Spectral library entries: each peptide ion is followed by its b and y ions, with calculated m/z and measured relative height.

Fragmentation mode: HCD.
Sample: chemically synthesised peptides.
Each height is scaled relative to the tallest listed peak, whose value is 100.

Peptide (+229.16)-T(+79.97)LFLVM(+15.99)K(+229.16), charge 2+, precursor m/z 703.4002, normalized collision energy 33
376.276 : 45% <y1+>
411.184 : 100% <b1+>
441.770 : 2% <y5++>
523.311 : 38% <y2+>
524.268 : 15% <b2+>
735.464 : 29% <y4+>
784.421 : 20% <b4+>
882.532 : 23% <y5+>
883.489 : 19% <b5+>
995.616 : 21% <y6+>
1030.525 : 2% <b6+>

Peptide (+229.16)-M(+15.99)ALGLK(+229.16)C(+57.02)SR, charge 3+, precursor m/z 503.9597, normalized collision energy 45
175.119 : 93% <y1+>
262.151 : 33% <y2+>
377.206 : 18% <b1+>
390.223 : 7% <y4++>
422.182 : 24% <y3+>
446.765 : 7% <y5++>
448.243 : 19% <b2+>
475.276 : 25% <y6++>
531.818 : 32% <y7++>
561.327 : 3% <b3+>
567.337 : 100% <y8++>
618.348 : 9% <b4+>
624.864 : 3% <b7++>
779.440 : 10% <y4+>
892.524 : 5% <y5+>
949.545 : 24% <y6+>

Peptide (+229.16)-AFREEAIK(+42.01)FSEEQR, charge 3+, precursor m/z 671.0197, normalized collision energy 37
175.119 : 75% <y1+>
301.207 : 9% <b1+>
302.692 : 13% <b3++>
303.178 : 80% <y2+>
367.213 : 8% <b4++>
431.735 : 44% <b5++>
432.220 : 38% <y3+>
448.276 : 8% <b2+>
467.253 : 33% <b6++>
523.795 : 15% <b7++>
561.263 : 11% <y4+>
608.848 : 100% <b8++>
648.295 : 64% <y5+>
682.382 : 37% <b9++>
725.898 : 27% <b10++>
790.420 : 45% <b11++>
795.363 : 81% <y6+>
854.941 : 30% <b12++>
855.926 : 15% <y13++>
862.462 : 8% <b5+>
918.970 : 14% <b13++>
933.499 : 8% <b6+>
965.469 : 54% <y7+>
1046.583 : 25% <b7+>
1078.553 : 12% <y8+>
1149.590 : 16% <y9+>
1216.689 : 8% <b8+>
1278.632 : 6% <y10+>

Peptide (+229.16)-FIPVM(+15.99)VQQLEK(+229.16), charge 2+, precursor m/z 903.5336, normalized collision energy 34
376.276 : 31% <y1+>
377.239 : 77% <b1+>
490.323 : 100% <b2+>
505.318 : 15% <y2+>
587.375 : 2% <b3+>
618.402 : 10% <y3+>
658.876 : 4% <y9++>
686.444 : 10% <b4+>
715.418 : 2% <y10++>
746.461 : 12% <y4+>
833.479 : 4% <b5+>
874.520 : 13% <y5+>
932.548 : 4% <b6+>
973.588 : 10% <y6+>
1316.745 : 27% <y9+>
1429.829 : 4% <y10+>
1430.792 : 4% <b10+>

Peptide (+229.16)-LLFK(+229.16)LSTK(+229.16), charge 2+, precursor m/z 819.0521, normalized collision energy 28
343.254 : 100% <b1+>
376.276 : 71% <y1+>
456.338 : 91% <b2+>
477.323 : 31% <y2+>
480.836 : 17% <b4++>
564.355 : 88% <y3+>
591.387 : 32% <y6++>
603.407 : 42% <b3+>
647.929 : 82% <y7++>
677.440 : 61% <y4+>
960.665 : 71% <b4+>
1034.697 : 47% <y5+>
1073.749 : 54% <b5+>
1160.781 : 29% <b6+>
1181.766 : 41% <y6+>
1261.828 : 19% <b7+>
1294.850 : 29% <y7+>

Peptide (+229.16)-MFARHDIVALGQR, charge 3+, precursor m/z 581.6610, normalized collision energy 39
175.119 : 59% <y1+>
303.178 : 3% <y2+>
360.199 : 9% <y3+>
361.211 : 12% <b1+>
368.212 : 24% <b4++>
436.742 : 6% <b5++>
473.283 : 14% <y4+>
494.255 : 100% <b6++>
504.783 : 5% <y9++>
508.279 : 14% <b2+>
544.320 : 36% <y5+>
550.797 : 26% <b7++>
579.316 : 15% <b3+>
600.331 : 36% <b8++>
635.850 : 53% <b9++>
643.389 : 32% <y6+>
691.886 : 8% <y12++>
692.392 : 17% <b10++>
720.903 : 15% <b11++>
735.417 : 6% <b4+>
756.473 : 52% <y7+>
784.932 : 12% <b12++>
871.500 : 21% <y8+>
1008.559 : 14% <y9+>

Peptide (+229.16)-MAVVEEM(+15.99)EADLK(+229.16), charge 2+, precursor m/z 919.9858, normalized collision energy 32
361.211 : 4% <b1+>
376.276 : 10% <y1+>
432.248 : 4% <b2+>
489.360 : 23% <y2+>
531.316 : 8% <b3+>
604.387 : 3% <y3+>
630.385 : 4% <b4+>
675.424 : 4% <y4+>
759.427 : 3% <b5+>
804.466 : 3% <y5+>
888.470 : 100% <b6+>
951.502 : 1% <y6+>
1035.505 : 1% <b7+>
1164.548 : 2% <b8+>
1209.587 : 2% <y8+>
1308.655 : 2% <y9+>
1350.612 : 6% <b10+>
1478.761 : 2% <y11+>